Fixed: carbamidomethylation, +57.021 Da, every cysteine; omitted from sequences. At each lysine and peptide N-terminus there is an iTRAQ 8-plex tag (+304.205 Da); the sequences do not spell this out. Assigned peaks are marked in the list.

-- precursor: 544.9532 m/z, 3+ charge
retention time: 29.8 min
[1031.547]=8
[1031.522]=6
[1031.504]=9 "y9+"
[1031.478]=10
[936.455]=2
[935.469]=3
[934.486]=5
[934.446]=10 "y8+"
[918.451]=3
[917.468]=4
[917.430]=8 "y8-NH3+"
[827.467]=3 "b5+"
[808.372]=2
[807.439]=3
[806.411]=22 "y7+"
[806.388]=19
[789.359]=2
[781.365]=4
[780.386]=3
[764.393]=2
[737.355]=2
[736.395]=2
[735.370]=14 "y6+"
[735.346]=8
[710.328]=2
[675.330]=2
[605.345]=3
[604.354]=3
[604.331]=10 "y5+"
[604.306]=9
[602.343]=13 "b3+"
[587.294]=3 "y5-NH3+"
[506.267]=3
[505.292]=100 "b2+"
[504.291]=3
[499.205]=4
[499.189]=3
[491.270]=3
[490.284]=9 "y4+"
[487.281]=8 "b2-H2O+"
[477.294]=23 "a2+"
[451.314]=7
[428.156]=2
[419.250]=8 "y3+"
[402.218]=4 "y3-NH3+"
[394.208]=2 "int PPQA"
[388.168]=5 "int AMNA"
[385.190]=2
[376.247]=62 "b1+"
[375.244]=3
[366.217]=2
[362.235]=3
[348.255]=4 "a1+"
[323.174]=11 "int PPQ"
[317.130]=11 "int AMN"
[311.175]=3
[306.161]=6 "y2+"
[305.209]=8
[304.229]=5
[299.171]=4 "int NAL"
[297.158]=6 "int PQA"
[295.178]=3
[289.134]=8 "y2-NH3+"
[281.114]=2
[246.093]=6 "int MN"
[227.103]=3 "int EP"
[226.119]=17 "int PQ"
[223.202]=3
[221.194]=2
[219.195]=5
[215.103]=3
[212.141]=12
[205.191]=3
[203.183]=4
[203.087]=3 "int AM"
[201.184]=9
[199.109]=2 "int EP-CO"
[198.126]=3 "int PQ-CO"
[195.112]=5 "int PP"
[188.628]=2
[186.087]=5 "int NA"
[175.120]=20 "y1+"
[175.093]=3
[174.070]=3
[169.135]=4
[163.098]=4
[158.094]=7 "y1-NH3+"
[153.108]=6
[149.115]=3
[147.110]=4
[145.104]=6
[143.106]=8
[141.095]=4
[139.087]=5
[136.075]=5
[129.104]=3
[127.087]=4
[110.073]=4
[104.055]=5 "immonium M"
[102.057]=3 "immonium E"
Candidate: AEPPQAMNALMR
Probability correct: 99%
Mods: only the fixed ones | Formula: C62[13C]7H117N20[15N]O20S2 | Monoisotopic mass: 1631.8430 Da | Bonds covered: 11 of 11 | Source protein: Interleukin enhancer binding factor 3 (ILF3, A0ABI7Y749) | Location: 397-408 | Organism: Felis catus | Observed mass: 1631.838 Da | Residues the ladder does not order: none

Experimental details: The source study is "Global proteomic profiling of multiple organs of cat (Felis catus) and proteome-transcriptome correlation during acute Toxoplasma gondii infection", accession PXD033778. Taxonomy: Felis catus. The sample: time: 7 days post-infection. The proteins were cleaved with trypsin. Recorded on TripleTOF 5600.